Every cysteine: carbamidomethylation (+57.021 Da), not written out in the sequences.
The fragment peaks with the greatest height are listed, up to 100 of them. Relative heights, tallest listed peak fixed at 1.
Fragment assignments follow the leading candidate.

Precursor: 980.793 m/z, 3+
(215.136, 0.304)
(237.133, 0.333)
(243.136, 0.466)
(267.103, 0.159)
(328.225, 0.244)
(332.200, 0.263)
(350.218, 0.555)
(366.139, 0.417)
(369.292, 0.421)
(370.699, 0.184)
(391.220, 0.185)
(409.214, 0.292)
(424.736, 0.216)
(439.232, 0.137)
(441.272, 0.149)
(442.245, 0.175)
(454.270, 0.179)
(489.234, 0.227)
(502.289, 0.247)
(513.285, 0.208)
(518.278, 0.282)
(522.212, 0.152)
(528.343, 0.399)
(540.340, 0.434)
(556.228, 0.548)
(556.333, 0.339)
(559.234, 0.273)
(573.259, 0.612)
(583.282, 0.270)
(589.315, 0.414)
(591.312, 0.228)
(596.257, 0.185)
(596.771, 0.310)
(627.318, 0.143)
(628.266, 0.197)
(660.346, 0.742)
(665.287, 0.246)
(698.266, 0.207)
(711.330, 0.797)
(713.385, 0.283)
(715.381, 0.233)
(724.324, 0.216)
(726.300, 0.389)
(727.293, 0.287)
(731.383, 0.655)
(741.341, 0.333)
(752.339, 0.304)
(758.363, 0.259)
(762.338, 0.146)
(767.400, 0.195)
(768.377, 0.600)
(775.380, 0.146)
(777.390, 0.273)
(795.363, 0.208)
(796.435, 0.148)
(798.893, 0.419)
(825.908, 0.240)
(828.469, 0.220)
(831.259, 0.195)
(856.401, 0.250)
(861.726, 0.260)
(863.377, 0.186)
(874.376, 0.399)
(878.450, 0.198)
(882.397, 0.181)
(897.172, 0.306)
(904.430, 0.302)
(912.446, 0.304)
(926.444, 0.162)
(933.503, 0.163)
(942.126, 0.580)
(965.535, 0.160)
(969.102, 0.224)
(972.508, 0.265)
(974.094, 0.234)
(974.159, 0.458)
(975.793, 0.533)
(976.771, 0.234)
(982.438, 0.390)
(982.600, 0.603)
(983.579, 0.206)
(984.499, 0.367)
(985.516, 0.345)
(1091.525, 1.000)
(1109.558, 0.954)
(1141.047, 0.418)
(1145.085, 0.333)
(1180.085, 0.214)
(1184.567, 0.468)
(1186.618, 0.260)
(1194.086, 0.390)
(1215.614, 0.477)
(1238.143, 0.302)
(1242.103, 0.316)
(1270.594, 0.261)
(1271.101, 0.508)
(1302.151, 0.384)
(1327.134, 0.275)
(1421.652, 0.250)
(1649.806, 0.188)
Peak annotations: 767.40 = y6; 912.45 = y15²⁺; 1091.53 = y19²⁺; 1141.05 = y20²⁺ +V; 1184.57 = y21²⁺ +S; 243.14 = b2 +IE; 573.26 = b5 +DTN; 874.38 = b8 +SVD; 556.23 = b5-NH3; 741.34 = b7-H2O; 215.14 = a2
Rank 1: IEDTNSVDGSVIDGMEHIFNSYTQLR
Confidence in the match: probable
PTMs: none | Calculated mass: 2939.3607 Da | Explained intensity: 16% | Bonds covered: 7 of 25 | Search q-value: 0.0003

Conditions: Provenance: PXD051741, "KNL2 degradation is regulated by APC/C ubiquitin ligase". The specimen is from Arabidopsis thaliana. Recorded for this sample: extract: IgG bead affinity purification, in-gel tryptic digest. Proteins were cut into peptides with trypsin. Spectra were acquired on maXis.